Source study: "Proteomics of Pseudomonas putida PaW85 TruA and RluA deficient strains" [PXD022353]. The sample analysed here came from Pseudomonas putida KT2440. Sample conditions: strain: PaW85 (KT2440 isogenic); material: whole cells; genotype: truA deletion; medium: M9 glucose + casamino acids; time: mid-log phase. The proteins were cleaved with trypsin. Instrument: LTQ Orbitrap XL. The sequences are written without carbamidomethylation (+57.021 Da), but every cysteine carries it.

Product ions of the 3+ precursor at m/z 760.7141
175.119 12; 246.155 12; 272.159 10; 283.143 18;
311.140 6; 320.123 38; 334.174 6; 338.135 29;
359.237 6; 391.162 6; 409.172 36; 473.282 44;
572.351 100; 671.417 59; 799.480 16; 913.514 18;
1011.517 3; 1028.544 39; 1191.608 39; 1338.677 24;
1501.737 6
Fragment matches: 175.119 (y1 +R); 246.155 (y2 +A); 359.237 (y3 +L); 473.282 (y4 +N); 572.351 (y5 +V); 671.417 (y6 +V); 799.480 (y7 +Q); 913.514 (y8 +N); 1028.544 (y9 +D); 1191.608 (y10 +Y); 1338.677 (y11 +F); 1501.737 (y12 +Y); 338.135 (b3 +SSY); 409.172 (b4 +A); 1011.517 (y9-NH3); 320.123 (b3-H2O); 391.162 (b4-H2O); 272.159 (int(AVT)); 283.143 (int(YF-CO)); 311.140 (int(YF)); 334.174 (int(YAV))
Leading candidate: SSYAVTGLYFYDNQVVNLAR (prob. 99%)
Mods: none
Monoisotopic mass: 2279.1222 Da
Precursor error: -0.8 ppm
Intensity explained: 100%
From protein: Glucose-1-phosphate thymidylyltransferase (rfbA, Q88LZ3)
Residues: 168-187
Organism: Pseudomonas putida
Measured neutral mass: 2279.120 Da
Order taken from the database: S1-Y3, V5-L8